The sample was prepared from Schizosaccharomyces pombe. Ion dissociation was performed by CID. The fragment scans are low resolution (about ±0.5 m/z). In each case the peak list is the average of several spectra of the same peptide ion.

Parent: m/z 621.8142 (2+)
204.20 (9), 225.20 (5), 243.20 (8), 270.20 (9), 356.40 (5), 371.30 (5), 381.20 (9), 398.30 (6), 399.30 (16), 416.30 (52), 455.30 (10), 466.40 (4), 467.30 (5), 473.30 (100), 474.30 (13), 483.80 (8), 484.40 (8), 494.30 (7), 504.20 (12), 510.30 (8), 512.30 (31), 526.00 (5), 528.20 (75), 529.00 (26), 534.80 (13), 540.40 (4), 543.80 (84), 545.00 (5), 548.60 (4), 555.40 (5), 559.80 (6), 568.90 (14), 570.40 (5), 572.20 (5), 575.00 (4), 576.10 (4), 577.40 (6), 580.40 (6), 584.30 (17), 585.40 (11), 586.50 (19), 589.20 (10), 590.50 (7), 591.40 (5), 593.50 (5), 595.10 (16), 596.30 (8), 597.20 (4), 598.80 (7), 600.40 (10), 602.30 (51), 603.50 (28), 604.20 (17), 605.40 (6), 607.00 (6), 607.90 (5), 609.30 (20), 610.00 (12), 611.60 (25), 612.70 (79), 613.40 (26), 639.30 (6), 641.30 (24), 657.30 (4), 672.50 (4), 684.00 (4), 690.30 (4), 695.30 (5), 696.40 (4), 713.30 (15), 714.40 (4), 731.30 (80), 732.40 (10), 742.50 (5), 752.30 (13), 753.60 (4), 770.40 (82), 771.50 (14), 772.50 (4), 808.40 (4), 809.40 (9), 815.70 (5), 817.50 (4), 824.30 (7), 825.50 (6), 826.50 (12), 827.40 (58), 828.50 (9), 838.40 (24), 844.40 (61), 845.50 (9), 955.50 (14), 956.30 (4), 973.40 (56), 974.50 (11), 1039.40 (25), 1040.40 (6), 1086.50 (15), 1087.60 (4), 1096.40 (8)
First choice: GVIELEEGPDGK [0.99]
Elemental formula: C53H87N13O21; Calculated monoisotopic mass: 1241.6139 Da; Explained intensity: 61%; Backbone bonds with an ion: 8 of 11; Protein match: DNA-directed RNA polymerases I and III subunit RPAC1 (rpc40, O94616); Protein positions: 261-272; Order not shown by the fragments: G1-V2, P9-D10, G11-K12
Marked peaks: y_2 at 204.20; b_3 at 270.20; a_4 at 371.30; b_4-H2O at 381.20; b_4 at 399.30; y_4 at 416.30; y_5 at 473.30; y_5 M+1 at 474.30; a_5 at 484.40; b_5-H2O at 494.30; b_5 at 512.30; y_10 2+ at 543.80; y_6-H2O or y_11-H2O 2+ at 584.30; y_6 at 602.30; precursor-H2O 2+ at 612.70; b_6 at 641.30; y_7-H2O at 713.30; y_7-H2O M+1 at 714.40; y_7 at 731.30; y_7 M+1 at 732.40; b_7-H2O at 752.30; b_7 at 770.40; b_7 M+1 at 771.50; b_8-H2O at 809.40; b_8 at 827.40; b_8 M+1 at 828.50; y_8 at 844.40; y_8 M+1 at 845.50; y_9 at 973.40; y_9 M+1 at 974.50; b_10 at 1039.40; b_10 M+1 at 1040.40; y_10 at 1086.50; y_10 M+1 at 1087.60